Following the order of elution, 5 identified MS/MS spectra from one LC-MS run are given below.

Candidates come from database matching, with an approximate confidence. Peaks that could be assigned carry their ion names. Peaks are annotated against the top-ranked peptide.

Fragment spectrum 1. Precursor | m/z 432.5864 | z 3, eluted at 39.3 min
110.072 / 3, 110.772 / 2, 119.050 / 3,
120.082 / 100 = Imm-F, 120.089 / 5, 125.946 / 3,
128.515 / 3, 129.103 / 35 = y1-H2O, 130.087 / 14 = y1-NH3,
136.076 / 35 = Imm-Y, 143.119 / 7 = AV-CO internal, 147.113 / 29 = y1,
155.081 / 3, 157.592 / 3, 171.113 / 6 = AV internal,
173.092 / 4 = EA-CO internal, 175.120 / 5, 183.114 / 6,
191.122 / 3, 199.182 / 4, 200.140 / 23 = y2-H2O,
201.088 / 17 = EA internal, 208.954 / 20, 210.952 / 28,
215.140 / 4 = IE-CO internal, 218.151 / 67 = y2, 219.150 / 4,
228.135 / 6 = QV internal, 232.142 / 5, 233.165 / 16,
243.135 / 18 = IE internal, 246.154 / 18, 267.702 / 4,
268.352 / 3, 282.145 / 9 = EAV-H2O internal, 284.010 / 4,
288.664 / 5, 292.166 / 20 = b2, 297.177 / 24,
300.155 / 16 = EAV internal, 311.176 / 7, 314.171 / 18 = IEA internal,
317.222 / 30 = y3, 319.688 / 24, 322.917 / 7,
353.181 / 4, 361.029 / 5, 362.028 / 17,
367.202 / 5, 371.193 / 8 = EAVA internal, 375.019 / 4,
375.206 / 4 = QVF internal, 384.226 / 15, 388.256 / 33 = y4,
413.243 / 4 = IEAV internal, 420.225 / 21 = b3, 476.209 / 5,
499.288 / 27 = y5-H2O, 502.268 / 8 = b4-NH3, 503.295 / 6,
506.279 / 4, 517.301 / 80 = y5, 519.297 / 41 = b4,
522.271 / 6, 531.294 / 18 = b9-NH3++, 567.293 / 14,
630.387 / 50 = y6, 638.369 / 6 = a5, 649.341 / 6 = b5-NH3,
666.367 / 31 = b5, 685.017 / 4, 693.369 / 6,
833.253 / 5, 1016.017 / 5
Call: YKQVFIEAVAK (confident)

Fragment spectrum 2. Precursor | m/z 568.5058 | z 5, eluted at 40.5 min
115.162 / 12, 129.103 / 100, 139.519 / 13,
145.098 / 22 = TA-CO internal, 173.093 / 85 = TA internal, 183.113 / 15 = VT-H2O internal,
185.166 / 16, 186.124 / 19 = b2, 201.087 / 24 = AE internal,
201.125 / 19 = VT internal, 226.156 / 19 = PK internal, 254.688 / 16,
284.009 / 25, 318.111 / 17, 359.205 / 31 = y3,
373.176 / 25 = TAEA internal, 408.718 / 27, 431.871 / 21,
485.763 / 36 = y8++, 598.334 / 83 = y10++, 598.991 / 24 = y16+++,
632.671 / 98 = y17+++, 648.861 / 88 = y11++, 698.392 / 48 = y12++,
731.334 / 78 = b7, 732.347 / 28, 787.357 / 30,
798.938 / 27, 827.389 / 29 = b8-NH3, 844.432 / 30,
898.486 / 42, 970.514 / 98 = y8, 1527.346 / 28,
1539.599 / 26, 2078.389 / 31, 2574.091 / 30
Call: GKNTTNDLVTAEAQVTPKPWEAKPSR (probable)

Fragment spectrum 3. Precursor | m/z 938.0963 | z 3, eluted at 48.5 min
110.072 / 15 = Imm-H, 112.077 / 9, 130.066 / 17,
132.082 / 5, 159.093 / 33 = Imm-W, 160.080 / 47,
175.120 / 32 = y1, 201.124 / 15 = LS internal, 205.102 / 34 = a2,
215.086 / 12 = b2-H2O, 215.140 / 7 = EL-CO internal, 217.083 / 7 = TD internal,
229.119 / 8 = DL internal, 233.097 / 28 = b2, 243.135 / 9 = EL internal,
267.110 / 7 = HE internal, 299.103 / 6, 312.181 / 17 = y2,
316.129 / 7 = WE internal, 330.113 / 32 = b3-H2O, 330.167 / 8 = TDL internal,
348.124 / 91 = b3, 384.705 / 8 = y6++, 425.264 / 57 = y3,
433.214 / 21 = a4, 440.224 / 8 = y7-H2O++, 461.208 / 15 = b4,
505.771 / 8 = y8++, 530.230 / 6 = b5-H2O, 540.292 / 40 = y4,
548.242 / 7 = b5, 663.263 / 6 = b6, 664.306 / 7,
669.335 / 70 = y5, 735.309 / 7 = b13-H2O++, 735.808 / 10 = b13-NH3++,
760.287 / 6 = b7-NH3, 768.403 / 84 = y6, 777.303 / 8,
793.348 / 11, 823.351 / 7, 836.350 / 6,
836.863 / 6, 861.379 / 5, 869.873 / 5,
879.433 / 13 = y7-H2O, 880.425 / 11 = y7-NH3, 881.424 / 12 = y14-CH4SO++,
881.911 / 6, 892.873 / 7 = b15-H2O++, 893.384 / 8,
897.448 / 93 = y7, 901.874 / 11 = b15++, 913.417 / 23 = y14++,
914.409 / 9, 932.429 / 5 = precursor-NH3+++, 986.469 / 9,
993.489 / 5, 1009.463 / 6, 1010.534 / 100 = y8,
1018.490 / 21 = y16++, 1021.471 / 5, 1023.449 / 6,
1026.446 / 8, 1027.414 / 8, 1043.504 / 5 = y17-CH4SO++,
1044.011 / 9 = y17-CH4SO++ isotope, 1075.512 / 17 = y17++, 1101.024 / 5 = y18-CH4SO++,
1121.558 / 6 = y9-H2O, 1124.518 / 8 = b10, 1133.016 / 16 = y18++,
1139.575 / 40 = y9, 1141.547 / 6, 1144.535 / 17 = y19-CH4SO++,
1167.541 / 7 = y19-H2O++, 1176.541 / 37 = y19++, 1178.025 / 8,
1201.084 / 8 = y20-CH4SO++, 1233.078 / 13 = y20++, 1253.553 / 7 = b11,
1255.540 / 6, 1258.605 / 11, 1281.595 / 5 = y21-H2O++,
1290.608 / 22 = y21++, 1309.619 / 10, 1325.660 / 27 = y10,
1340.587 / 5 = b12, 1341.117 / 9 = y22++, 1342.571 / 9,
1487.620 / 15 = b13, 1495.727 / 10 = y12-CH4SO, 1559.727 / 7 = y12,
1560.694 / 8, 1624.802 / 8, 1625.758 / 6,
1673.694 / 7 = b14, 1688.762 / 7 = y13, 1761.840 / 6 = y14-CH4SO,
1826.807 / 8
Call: MTDLSDNPIHESM[+15.9949]WELEVEDLHR (confident)

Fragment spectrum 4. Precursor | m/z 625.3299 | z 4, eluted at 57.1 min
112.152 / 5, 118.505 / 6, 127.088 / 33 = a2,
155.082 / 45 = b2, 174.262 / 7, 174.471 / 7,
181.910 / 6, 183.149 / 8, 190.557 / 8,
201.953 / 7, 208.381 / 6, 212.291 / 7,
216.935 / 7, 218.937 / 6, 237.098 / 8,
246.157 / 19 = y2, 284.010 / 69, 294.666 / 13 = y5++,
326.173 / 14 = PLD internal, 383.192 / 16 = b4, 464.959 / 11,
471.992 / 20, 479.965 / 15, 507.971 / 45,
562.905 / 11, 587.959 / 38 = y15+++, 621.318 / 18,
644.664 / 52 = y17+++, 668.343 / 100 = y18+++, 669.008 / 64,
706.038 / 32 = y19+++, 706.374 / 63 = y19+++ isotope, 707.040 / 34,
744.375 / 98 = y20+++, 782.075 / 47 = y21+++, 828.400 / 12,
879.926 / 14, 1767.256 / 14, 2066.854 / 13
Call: GPLDLAAVWMQGRVVMADRGEAR (probable)

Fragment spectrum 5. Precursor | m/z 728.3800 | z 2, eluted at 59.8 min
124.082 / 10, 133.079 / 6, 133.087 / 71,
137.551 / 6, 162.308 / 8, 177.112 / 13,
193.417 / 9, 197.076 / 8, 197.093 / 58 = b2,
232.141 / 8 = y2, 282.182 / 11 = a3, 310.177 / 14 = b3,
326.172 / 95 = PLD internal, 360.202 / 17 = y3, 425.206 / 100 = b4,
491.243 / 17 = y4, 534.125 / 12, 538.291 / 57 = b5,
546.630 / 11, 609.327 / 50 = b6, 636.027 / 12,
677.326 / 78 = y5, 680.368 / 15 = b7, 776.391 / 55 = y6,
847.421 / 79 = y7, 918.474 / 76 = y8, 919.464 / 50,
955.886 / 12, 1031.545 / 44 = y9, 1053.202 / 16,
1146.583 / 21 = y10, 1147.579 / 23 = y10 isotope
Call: [+42.0106]-GPLDLAAVWMQGR (confident)

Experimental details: Origin (species): Homo sapiens. Digestion protease: trypsin. Precursors were fragmented using HCD.